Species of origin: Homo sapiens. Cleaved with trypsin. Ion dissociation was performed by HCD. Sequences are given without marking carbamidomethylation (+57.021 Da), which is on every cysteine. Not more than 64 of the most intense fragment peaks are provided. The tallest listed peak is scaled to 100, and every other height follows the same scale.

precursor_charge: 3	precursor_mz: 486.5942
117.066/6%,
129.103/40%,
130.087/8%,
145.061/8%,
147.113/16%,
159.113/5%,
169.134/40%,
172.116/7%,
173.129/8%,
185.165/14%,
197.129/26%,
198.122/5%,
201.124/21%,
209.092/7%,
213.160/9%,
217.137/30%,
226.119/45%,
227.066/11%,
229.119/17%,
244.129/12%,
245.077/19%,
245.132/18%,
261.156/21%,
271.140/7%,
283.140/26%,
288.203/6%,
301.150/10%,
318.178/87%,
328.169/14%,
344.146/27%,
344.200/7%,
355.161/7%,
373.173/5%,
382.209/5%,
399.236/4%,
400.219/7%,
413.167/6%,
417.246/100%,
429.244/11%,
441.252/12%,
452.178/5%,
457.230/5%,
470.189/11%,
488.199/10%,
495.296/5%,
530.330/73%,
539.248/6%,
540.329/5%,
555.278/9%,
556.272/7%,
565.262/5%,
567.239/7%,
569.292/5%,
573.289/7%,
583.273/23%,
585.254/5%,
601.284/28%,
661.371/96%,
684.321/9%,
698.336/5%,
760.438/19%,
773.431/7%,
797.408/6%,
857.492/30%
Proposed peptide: GSVEDIPVMLVGNK, 0.99
Modified residues: none; From protein: GTP-binding protein Di-Ras1 (DIRAS1, O95057); Protein's organism: Homo sapiens
Fragment matches: 417.246 (y4), 661.371 (y6), 318.178 (y3), 530.330 (y5), 226.119 (b3-H2O), 169.134 (int(PV-CO)), 129.103 (y1-H2O), 857.492 (y8), 217.137 (int(ML-CO)), 601.284 (b6), 344.146 (int(VED)), 197.129 (int(PV)), 583.273 (b6-H2O), 201.124 (int(VE-CO)), 261.156 (y2), 760.438 (y7), 245.077 (int(ED)), 245.132 (int(ML)), 229.119 (int(VE)), 147.113 (y1), 185.165 (int(LV-CO)), 328.169 (int(PVM)), 441.252 (int(IPVM)), 244.129 (b3), 470.189 (b5-H2O), 227.066 (int(ED-H2O)), 488.199 (b5), 301.150 (y3-NH3), 213.160 (int(LV)), 130.087 (y1-NH3), 145.061 (b2), 400.219 (y4-NH3), 344.200 (int(VML)), 355.161 (b4-H2O), 573.289 (a6), 271.140 (int(VGN)), 117.066 (a2), 797.408 (b8), 457.230 (int(VEDI)), 373.173 (b4), 698.336 (b7), 399.236 (y4-H2O)